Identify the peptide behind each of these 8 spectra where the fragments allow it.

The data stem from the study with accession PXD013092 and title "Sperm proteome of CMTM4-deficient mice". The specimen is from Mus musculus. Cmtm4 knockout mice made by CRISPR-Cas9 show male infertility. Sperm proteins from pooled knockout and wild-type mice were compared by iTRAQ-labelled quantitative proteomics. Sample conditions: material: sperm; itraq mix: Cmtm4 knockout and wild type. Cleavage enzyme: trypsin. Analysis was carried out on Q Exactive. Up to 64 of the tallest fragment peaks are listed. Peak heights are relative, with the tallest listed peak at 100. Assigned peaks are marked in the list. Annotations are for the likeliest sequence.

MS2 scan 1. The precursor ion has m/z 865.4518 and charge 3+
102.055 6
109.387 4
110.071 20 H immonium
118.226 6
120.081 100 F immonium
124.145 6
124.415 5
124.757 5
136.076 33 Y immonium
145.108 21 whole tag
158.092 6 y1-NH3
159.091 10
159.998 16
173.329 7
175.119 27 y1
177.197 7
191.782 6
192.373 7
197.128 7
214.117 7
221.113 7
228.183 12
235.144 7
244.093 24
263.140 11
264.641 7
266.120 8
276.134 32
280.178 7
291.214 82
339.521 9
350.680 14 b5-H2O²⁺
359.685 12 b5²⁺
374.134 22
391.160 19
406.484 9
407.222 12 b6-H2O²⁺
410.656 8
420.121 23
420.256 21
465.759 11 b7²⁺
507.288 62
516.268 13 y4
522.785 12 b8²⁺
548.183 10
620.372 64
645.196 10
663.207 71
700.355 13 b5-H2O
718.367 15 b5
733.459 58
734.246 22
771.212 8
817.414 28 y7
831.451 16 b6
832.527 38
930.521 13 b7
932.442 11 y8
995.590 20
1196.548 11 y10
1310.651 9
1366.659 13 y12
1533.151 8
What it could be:
1. (+144.10)-VHSYSLVNALGLTYDGMLHGFR, probability 0.90
Modified residues: an iTRAQ 4-plex tag on the N-terminus
Mass error: +4.0 ppm
Backbone bonds with an ion: 10 of 21
Organism: Mus musculus
Precursor neutral mass: 2593.334 Da

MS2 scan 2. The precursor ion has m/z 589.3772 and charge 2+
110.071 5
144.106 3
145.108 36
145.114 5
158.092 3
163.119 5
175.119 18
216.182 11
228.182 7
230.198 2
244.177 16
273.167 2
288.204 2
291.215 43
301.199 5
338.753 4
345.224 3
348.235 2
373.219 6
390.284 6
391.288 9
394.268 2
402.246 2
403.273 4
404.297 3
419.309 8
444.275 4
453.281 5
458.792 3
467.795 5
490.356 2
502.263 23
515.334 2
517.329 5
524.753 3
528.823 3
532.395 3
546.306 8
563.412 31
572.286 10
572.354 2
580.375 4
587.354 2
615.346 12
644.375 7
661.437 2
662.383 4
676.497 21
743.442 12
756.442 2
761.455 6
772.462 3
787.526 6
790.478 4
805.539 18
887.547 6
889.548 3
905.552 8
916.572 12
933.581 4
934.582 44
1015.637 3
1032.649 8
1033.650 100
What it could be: no peptide assigned
Precursor neutral mass: 1176.740 Da

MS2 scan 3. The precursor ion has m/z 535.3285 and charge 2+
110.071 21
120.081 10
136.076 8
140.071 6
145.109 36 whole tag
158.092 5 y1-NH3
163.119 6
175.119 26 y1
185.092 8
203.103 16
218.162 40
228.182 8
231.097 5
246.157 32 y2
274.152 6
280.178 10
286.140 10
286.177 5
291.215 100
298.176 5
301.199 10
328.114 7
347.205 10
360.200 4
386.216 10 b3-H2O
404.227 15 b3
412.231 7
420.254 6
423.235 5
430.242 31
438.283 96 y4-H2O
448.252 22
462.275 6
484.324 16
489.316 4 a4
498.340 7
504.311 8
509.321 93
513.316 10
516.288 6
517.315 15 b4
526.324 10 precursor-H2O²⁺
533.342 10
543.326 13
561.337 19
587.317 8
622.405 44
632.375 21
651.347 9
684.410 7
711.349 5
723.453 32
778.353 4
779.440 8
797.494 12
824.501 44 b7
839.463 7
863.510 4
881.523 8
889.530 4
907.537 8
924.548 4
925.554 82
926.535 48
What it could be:
1. (+144.10)-SATLPLPAR, probability 0.45
Precursor neutral mass: 1068.642 Da

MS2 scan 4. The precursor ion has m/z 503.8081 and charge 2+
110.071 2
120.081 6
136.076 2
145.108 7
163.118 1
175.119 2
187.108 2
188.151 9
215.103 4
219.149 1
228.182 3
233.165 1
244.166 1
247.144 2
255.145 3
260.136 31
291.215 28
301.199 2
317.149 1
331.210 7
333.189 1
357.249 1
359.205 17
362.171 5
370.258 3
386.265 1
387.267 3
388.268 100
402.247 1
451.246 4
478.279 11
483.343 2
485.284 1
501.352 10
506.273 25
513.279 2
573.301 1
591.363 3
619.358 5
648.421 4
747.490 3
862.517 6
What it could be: unassigned
Precursor neutral mass: 1005.602 Da

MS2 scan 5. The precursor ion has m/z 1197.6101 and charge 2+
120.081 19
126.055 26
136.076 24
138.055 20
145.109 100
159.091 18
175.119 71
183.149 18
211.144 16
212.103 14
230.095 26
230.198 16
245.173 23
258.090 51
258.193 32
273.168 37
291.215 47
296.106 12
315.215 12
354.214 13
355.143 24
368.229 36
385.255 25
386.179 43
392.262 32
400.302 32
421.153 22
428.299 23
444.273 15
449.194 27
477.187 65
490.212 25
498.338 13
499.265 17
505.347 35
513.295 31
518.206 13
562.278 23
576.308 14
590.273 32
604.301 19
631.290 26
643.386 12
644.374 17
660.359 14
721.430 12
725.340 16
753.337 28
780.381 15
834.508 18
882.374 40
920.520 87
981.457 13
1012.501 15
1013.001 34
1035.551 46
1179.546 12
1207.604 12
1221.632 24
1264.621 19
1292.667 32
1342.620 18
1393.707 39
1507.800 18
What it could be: unassigned
Precursor neutral mass: 2393.206 Da

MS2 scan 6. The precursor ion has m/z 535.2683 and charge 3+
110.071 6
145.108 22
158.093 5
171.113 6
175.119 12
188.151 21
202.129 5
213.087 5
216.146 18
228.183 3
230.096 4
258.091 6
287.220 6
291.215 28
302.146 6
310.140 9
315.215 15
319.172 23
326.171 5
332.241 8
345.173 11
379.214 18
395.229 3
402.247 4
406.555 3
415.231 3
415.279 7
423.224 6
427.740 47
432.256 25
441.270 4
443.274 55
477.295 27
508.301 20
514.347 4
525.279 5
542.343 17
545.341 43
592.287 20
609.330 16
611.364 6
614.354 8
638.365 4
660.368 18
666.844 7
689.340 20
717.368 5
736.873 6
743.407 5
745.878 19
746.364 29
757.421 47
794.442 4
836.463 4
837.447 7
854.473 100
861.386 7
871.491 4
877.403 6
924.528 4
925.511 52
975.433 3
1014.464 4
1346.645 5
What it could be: no confident match
Precursor neutral mass: 1602.783 Da

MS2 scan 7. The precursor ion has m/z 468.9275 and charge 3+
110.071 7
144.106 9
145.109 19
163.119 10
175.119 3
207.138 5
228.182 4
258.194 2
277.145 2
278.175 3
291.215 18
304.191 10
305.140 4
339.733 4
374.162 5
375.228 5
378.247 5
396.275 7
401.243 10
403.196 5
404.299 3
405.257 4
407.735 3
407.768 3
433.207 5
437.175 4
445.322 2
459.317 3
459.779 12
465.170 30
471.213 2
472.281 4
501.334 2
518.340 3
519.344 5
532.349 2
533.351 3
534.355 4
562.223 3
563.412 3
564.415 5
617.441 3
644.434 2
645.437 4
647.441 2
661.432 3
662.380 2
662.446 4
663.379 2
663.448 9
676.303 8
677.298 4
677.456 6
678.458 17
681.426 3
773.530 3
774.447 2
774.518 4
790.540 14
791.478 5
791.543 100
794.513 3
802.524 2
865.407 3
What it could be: no peptide assigned
Precursor neutral mass: 1403.761 Da

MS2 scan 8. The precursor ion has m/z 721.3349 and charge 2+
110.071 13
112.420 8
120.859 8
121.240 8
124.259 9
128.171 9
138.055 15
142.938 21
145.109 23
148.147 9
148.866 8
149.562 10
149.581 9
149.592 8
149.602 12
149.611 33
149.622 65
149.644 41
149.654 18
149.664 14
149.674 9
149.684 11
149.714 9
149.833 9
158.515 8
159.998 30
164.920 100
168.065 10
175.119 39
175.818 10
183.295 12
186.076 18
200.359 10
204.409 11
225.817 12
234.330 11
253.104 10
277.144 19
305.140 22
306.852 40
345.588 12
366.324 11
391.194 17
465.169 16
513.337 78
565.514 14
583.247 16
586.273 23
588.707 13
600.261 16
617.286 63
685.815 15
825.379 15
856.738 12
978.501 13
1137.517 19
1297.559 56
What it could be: unidentified
Precursor neutral mass: 1440.655 Da